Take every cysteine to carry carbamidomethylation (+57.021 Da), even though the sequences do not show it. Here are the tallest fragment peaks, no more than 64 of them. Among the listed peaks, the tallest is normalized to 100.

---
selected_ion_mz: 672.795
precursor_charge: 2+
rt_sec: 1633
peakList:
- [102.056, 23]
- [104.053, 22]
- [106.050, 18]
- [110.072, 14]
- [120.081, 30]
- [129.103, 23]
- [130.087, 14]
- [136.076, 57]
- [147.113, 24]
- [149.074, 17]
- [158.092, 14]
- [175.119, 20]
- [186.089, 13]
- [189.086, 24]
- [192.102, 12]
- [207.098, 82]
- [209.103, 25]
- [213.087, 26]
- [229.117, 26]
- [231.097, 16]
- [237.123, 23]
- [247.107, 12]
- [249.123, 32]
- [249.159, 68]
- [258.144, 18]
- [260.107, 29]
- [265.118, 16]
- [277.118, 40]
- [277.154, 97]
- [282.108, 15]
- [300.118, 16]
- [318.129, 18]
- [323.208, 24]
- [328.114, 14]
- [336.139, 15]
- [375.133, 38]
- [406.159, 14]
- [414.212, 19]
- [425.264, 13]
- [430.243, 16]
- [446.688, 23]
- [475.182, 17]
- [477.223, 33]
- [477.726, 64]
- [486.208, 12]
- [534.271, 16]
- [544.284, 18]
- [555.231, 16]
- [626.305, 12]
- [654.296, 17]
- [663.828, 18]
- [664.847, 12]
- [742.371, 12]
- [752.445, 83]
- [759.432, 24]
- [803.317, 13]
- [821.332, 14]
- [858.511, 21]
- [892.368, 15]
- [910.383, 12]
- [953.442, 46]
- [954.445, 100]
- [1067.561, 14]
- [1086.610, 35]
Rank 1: YTEESAASAVETS
Est. probability: 90%
PTMs: none; Formula: C55H85N13O26; Matched intensity: 20%; Cleavages seen: 5 of 12; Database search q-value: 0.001; Protein: KOW domain-containing protein (PSYICH_LOCUS10398, A0A9P0CZF2); Residues: 137-149; Organism: Psylliodes chrysocephalus
Ion assignments:
immonium E: 102.056
y1+: 106.050
immonium Y: 136.076
y2-H2O+: 189.086
y2+: 207.098
a2+: 237.123
b2-H2O+: 247.107
b2+: 265.118
y3-H2O+: 318.129
y3+: 336.139
b8-H2O+: 821.332
b9-H2O+: 892.368
b9+: 910.383

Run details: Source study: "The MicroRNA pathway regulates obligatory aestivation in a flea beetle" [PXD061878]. Biological source: Psylliodes chrysocephalus. Sample details: material: whole body, adult females (pool of 4). Protease for the digest: trypsin. Tandem mass spectra were obtained on Q Exactive by means of HCD fragmentation.